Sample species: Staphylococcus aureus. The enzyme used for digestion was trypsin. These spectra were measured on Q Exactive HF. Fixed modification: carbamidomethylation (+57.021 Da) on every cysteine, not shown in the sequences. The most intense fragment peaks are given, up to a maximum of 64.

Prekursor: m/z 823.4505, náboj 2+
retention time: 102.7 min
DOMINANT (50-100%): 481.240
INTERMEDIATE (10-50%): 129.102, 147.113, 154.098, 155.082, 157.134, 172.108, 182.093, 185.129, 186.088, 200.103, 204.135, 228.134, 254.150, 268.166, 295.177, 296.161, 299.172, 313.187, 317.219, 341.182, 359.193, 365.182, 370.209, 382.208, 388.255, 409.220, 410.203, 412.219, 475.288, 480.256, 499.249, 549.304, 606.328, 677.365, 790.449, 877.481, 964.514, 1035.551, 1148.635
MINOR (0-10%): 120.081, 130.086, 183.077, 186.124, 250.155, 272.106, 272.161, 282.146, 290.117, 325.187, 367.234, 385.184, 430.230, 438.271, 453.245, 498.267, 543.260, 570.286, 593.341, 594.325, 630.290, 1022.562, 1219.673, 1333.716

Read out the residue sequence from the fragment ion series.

Precursor m/z = 823.4505, charge = 2+, neutral mass = 1644.886 Da.

With water plus a proton (19.018) as the starting point, the y ladder from the C-terminus reads:
y1 147.113: +128.095 = K
y2 204.135: +57.022 = G
y3 317.219: +113.084 = L/I
y4 388.255: +71.036 = A
y5 475.288: +87.033 = S
y6 606.328: +131.040 = M
y7 677.365: +71.037 = A
y8 790.449: +113.084 = L/I
y9 877.481: +87.032 = S
y10 964.514: +87.033 = S
y11 1035.551: +71.037 = A
y12 1148.635: +113.084 = L/I
y13 1219.673: +71.038 = A
y14 1333.716: +114.043 = N
Going from the last y ion to the whole peptide (MH+): 312.18 = a stretch that the mass alone does not identify

b ladder (N-terminus first), start = proton (1.007):
b2 200.103: +199.096 = a gap consistent with A + Q
b3 313.187: +113.084 = L/I
b5 498.267: +185.080 = a gap consistent with A + N, or G + Q

These singly charged ions give only part of the sequence: [199.096]LNALASSLAMSALGK. Read L as L or I.

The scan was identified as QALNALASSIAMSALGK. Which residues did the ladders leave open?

QA weighs 199.096, for the gap of 199.096.
The whole peptide comes to 1644.887 Da, against 1644.886 measured.

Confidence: near certain
Assignments: 129.102 y1-H2O | 130.086 y1-NH3 | 147.113 y1 | 157.134 int. AL-CO | 172.108 a2 | 182.093 b2-H2O | 183.077 b2-NH3 | 185.129 int. AL | 186.088 int. NA | 186.124 y2-H2O | 200.103 b2 | 204.135 y2 | 228.134 int. LN | 254.150 int. LAS-H2O | 272.106 int. AMS-H2O | 272.161 int. LAS | 290.117 int. AMS | 295.177 b3-H2O | 296.161 b3-NH3 | 299.172 int. ALN | 313.187 b3 | 317.219 y3 | 359.193 int. LASS | 370.209 int. ALNA | 388.255 y4 | 409.220 b4-H2O | 410.203 b4-NH3 | 475.288 y5 | 480.256 b5-H2O | 481.240 b5-NH3 | 498.267 b5 | 593.341 b6-H2O | 594.325 b6-NH3 | 606.328 y6 | 677.365 y7 | 790.449 y8 | 877.481 y9 | 964.514 y10 | 1022.562 b11-H2O | 1035.551 y11 | 1148.635 y12 | 1219.673 y13 | 1333.716 y14